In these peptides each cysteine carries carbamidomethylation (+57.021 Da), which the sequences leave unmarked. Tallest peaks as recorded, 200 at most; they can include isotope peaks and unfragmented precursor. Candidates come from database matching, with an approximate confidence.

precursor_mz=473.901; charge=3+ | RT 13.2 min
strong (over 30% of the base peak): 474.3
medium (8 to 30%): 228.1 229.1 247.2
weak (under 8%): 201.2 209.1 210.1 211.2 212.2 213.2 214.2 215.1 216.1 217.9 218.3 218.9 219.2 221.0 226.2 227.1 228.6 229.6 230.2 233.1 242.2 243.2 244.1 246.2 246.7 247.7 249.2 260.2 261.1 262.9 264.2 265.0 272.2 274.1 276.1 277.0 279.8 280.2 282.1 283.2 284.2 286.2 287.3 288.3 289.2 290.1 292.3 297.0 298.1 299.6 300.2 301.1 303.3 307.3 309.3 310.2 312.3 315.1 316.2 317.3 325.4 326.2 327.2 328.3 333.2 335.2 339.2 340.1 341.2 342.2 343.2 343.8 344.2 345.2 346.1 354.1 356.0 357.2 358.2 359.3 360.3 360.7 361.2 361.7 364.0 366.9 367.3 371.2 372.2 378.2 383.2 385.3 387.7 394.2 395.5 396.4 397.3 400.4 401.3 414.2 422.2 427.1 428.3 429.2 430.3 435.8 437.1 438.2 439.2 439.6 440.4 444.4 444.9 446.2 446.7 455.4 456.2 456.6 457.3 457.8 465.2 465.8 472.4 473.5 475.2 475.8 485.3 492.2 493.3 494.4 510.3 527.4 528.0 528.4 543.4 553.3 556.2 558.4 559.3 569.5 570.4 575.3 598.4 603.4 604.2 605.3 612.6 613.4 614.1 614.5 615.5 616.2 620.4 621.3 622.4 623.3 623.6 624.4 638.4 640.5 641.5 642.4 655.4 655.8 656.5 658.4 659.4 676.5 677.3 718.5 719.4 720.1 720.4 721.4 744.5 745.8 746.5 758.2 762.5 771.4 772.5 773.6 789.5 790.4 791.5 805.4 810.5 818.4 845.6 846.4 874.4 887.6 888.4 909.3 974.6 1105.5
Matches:
1. KGEMETESQPKR, 90%
Mods: none
Calculated mass: 1418.6824 Da
Bonds covered: 5 of 11
From protein: PABIR family member 2 (PABIR2, Q7Z309)
Protein positions: 167-178
Organism: Homo sapiens
Precursor neutral mass: 1418.681 Da
What each peak is: 400.4 y3, 401.3 y3+i, 446.2 b4, 558.4 b5-17, 559.3 b5-17+i, 575.3 b5, 615.5 y5, 676.5 b6, 677.3 b6+i, 744.5 y6, 805.4 b7, 845.6 y7, 846.4 y7+i, 974.6 y8

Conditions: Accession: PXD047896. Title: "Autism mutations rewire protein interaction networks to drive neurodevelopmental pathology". The sample material stems from Homo sapiens. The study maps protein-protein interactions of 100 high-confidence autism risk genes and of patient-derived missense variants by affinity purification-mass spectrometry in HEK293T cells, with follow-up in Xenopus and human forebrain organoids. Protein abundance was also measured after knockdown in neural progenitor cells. Conditions of this sample: method: Orbitrap Fusion Lumos, label-free. The peptides result from digestion with trypsin. Spectra were acquired by HCD fragmentation. Fragment masses are of low resolution, good to about 0.5 m/z.